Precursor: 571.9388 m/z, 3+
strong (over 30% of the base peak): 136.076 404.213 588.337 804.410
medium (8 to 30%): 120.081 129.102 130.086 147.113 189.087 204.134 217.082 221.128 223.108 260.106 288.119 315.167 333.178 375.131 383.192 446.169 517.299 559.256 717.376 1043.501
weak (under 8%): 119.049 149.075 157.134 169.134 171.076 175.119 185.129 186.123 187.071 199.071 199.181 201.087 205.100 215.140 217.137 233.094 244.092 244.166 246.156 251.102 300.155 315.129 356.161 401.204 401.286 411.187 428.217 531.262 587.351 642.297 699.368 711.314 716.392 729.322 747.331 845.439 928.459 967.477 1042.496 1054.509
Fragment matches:
129.102,y1-H2O+
130.086,y1-NH3+
136.076,imm. Y
147.113,y1+
157.134,int(AI-CO)
171.076,int(TS-H2O)
185.129,int(AI)
186.123,y2-H2O+
187.071,int(DA)
189.087,int(TS)
199.071,int(SE-H2O)
201.087,int(EA)
204.134,y2+
215.140,int(IT)
217.082,int(SE)
223.108,int(SY-CO)
233.094,int(SY-H2O)
244.092,int(QD)
251.102,int(SY)
260.106,b2+
288.119,int(SEA)
300.155,int(DAI)
315.129,int(QDA)
315.167,y3-H2O+
333.178,y3+
375.131,b3+
401.204,int(DAIT)
404.213,y4+
428.217,int(QDAI)
446.169,b4+
517.299,y5+
531.262,a5+
559.256,b5+
588.337,y6+
642.297,b6-H2O+
699.368,y7-H2O+
717.376,y7+
729.322,b7-H2O+
747.331,b7+
804.410,y8+
967.477,y9+
1054.509,y10+
ID: MQDAITSYSEALAEGK (firm, 99%)
Formula: C72H116N18O28S
Calculated mass: 1712.7927 Da
Precursor error: +1.1 ppm
Intensity explained: 79%
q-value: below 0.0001
Stretches of unproven order: M1-Q2

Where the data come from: The specimen is from Maribacter sp. MAR_2009_72. Sample details: strain: MAR_2009_72 (DSM 29384); material: cells; medium: HaHa_100V with 0.3 g/L casamino acids; treatment: galactose; dose: 2 g/L; time: harvest at OD600 0.25. Proteins were proteolysed with trypsin. Run on Q Exactive HF, fragmented with HCD.